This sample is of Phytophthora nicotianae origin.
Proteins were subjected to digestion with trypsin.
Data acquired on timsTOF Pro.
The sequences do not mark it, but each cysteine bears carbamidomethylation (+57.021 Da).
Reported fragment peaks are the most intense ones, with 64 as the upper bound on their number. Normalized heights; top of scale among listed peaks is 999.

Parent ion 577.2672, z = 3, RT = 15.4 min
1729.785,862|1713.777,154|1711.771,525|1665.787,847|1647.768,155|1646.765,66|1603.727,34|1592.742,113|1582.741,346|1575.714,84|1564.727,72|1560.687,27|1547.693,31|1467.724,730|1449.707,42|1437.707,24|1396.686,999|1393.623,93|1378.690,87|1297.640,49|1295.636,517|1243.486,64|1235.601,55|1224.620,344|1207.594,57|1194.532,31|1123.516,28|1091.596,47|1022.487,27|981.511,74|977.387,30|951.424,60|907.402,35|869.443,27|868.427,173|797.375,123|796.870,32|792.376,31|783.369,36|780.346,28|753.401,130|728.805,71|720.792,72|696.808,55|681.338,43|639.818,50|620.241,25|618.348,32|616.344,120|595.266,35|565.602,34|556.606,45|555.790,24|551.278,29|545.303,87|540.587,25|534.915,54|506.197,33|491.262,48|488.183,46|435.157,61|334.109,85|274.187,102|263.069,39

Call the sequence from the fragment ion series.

Neutral precursor mass: 1728.780 Da, from m/z 577.2672 at charge 3+.

For the y series, read from the C-terminus and start from water plus a proton (19.018):
y2 274.187: +255.169 = possibly R + V (order not shown)
y? 545.303: +271.116 = possibly D + R (order not shown)
y? 616.344: +71.041 = A
y? 753.401: +137.057 = H
y? 868.427: +115.026 = D
y? 981.511: +113.084 = L/I
y? 1295.636: +314.125 = possibly Q + W (order not shown)
y? 1396.686: +101.050 = T
y? 1467.724: +71.038 = A
y? 1582.741: +115.017 = D
What is left from the last y ion to MH+: 147.05 = M(+15.99)

In the b series, reading runs from the N-terminus and begins at a proton (1.007):
b2 263.069: +262.062 = possibly D + M(+15.99), or M + M (order not shown)
b3 334.109: +71.040 = A
b4 435.157: +101.048 = T
b5 506.197: +71.040 = A
b6 620.241: +114.044 = N
b? 977.387: +357.146 = an unread stretch

Between the cleavages of b 620.241 and y 981.511, by the precursor mass: 129.04 = E

These singly charged ions give only part of the sequence: M(+15.99)DATANELDHA<271.116><255.169>. Each L may be isoleucine.

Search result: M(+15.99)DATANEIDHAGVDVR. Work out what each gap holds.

271.116 = GVD (calculated 271.117)
255.169 = VR (calculated 255.170)
Peptide mass: 1728.774 Da (calculated).

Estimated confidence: 0.99
Fragment matches: y2 274.187, y5 545.303, y6 616.344, y7 753.401, y8 868.427, y9 981.511, y9++ 491.262, y10++ 555.790, y11 1224.620, y12 1295.636, y13 1396.686, y14 1467.724, y15 1582.741, b2 263.069, b3 334.109, b4 435.157, b5 506.197, b6 620.241, b9 977.387, b14++ 728.805, y11-NH3 1207.594, y12-NH3++ 639.818, y13-H2O 1378.690, y14-H2O 1449.707, y15-H2O 1564.727, y15-NH3++ 783.369, b5-H2O 488.183, p 1729.785